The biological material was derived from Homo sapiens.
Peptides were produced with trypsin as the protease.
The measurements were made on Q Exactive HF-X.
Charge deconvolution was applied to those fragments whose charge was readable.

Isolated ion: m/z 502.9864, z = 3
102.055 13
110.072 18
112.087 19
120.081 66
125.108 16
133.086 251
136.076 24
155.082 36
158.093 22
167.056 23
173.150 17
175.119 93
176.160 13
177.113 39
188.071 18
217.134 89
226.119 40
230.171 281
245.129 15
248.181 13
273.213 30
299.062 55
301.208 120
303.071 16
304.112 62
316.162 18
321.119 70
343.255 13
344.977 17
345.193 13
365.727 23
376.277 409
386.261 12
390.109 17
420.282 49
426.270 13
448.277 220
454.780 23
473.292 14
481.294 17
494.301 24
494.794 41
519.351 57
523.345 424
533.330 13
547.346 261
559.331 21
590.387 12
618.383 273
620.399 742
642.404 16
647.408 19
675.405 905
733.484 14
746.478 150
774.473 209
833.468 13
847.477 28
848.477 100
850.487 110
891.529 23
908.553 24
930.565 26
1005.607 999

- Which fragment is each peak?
  y1+ +K[+229.1629] = 376.277, y2+ +F = 523.345, y3+ +P = 620.399, y4+ +L = 733.484, b1+ +[+229.1629]-A = 301.208, b2+ +F = 448.277, b3+ +V = 547.346, b4+ +A = 618.383, b5+ +G = 675.405, b6+ +V = 774.473, a1+ = 273.213, a2+ = 420.282, a3+ = 519.351, a4+ = 590.387, a5+ = 647.408, a6+ = 746.478, int. PF-CO = 217.134, int. PF = 245.129, immonium F = 120.081, whole tag = 230.171

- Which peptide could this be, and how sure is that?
  #1 [+229.1629]-AFVAGVLPFK[+229.1629], probability 99%

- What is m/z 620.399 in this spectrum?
  m/z: 620.399 | Ion: y3+ | Description: the last 3 residues (PFK), charge 1+

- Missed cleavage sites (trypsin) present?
  It has none.

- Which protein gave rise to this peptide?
  RNA 3'-terminal phosphate cyclase (RTCA, O00442), residues 196 to 205.

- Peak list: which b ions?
  b1, b2, b3, b4, b5 and b6.